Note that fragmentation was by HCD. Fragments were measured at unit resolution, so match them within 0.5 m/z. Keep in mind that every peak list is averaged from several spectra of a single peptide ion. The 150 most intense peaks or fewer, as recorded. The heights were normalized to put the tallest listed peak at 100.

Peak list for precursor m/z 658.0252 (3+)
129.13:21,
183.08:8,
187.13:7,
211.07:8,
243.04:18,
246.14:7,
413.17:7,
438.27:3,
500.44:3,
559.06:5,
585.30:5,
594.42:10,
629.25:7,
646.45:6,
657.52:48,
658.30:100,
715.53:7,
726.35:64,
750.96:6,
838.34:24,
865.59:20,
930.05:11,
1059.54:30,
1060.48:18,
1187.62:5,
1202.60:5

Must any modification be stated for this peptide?
No, none to report.

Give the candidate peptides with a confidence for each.
* LEDNAEIKPHVPLLNNR, 0.99

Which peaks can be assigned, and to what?
y6 (726.35), y9 (1059.54), y15 2+ (865.59), b2 (243.04), y9 isotope (1060.48), y16 2+ (930.05), y10 2+ (594.42), y7 2+ (413.17), y5 (629.25), y12 2+ (715.53), y13 2+ (750.96), y10-H2O 2+ (585.30), y10 (1187.62)

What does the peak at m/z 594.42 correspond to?
m/z 594.42 corresponds to y10 2+, i.e. the last 10 residues (KPHVPLLNNR), charge 2+.

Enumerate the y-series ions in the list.
y5, y6, y7, y9, y10, y12, y13, y15 and y16.